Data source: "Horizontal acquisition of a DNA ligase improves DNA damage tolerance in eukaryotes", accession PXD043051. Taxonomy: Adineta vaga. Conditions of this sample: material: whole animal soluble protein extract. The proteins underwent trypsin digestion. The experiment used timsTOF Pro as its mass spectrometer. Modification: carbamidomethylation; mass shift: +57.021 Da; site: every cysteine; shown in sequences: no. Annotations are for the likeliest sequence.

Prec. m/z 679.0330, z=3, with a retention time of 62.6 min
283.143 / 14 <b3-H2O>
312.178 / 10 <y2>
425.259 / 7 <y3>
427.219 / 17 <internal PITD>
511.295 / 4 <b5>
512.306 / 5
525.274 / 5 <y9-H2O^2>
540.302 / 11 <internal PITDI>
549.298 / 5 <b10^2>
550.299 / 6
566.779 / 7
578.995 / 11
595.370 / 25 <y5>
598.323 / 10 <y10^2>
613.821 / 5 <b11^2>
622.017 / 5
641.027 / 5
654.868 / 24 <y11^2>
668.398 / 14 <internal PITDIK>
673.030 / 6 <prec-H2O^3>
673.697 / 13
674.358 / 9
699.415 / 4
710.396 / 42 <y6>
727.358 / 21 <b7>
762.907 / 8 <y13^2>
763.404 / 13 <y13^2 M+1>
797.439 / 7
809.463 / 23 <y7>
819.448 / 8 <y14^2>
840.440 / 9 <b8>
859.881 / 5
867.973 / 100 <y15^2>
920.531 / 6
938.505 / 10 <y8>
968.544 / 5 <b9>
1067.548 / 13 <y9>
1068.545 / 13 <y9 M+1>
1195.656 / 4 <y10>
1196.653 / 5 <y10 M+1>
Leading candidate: DGKPITDIKEEVDGLIHR
Estimated probability: 0.99
Mods: none
Chemical formula: C88H147N25O30
Precursor error: +1.3 ppm
Matched intensity: 84%
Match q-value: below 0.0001